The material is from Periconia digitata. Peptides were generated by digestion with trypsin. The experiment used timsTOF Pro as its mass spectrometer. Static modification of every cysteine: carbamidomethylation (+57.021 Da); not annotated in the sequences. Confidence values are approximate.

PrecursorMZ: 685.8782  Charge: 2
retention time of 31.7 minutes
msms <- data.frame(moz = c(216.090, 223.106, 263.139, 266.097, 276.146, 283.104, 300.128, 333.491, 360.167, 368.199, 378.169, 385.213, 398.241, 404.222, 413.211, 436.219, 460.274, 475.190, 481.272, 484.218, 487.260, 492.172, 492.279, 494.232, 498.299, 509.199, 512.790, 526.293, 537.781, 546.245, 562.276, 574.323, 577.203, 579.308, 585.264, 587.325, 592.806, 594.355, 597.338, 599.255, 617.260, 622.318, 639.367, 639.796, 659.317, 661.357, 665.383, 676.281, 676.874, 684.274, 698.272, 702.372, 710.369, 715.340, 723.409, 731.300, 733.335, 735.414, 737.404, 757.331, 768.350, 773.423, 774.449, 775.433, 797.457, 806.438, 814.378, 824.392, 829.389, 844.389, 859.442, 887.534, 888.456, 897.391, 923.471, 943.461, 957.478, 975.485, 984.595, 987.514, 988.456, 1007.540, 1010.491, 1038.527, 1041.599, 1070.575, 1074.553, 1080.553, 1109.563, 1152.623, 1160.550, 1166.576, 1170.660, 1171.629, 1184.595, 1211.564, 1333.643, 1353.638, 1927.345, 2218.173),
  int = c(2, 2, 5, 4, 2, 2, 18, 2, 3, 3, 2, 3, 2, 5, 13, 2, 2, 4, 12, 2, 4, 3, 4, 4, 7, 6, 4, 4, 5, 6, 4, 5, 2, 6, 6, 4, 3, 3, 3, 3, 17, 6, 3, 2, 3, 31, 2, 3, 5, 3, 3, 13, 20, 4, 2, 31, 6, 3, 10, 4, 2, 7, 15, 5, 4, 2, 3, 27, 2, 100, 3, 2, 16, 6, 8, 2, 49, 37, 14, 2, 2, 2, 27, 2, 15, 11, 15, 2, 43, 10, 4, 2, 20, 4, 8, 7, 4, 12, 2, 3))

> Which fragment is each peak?
661.357 y6 | 1170.660 y11 | 774.449 y7 | 1041.599 y10 | 984.595 y9 | 1152.623 y11-H2O | 579.308 b6-H2O | 404.222 y3 | 676.874 parent-H2O 2+ | 574.323 y5 | 512.790 y10-NH3 2+ | 887.534 y8

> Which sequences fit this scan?
SIEGPLLSAVTQR
Est. probability: 99%
Close rivals: nothing close

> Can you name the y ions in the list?
y3, y5, y6, y7, y8, y9, y10 and y11.